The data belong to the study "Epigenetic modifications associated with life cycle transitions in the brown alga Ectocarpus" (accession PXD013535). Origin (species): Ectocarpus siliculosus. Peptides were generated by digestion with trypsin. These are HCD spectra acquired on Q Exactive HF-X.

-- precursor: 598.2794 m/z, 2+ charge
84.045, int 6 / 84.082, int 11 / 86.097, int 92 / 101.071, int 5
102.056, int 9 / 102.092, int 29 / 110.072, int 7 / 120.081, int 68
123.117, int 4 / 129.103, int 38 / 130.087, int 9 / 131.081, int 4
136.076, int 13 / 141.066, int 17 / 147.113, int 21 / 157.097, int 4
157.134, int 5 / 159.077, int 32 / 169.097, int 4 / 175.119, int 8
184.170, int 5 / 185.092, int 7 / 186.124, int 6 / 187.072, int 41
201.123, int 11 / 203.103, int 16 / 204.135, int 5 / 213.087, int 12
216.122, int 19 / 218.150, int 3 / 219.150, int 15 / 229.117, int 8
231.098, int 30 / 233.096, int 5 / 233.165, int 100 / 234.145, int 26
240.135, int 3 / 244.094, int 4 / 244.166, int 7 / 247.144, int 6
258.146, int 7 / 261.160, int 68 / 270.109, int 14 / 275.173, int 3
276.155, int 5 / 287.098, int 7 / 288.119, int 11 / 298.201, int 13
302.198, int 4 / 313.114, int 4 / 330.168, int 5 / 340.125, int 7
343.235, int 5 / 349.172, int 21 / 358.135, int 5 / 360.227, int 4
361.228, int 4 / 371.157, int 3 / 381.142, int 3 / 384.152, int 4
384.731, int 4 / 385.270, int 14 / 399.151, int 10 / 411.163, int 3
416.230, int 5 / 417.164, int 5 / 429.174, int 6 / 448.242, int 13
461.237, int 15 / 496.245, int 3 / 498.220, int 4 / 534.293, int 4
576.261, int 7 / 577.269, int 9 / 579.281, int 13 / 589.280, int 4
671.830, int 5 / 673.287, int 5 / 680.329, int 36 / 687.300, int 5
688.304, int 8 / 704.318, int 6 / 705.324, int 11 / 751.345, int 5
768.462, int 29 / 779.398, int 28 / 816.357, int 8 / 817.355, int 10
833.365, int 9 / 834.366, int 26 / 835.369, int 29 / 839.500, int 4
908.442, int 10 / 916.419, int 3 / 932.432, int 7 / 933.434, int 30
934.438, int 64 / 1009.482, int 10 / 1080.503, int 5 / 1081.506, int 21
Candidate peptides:
1. GETEVTMVN[Deamidated]SK, 0.99
Mods: deamidation on N9 | Chemical formula: C48H82N12O21S | Precursor error: +0.4 ppm | Matched intensity: 27% | Bond coverage: 9 of 10 | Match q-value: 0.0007 | Protein: Cytochrome f (petA, D1J7B1) | Residues: 219-229 | Taxon: Ectocarpus siliculosus | Measured neutral mass: 1194.544 Da | Residues the ladder does not order: G1-E2
Annotation:
147.11	y1
234.15	y2
349.17	y3
448.24	y4
579.28	y5
680.33	y6
779.40	y7
908.44	y8
1009.48	y9
187.07	b2
288.12	b3
417.16	b4
129.10	y1-H2O
130.09	y1-NH3
496.25	y9-H2O^2+
270.11	b3-H2O
399.15	b4-H2O
498.22	b5-H2O
159.08	a2
589.28	p-H2O^2+
330.17	TEV internal
84.05	imm(E-H2O)
84.08	imm(K-NH3)
102.06	imm(E)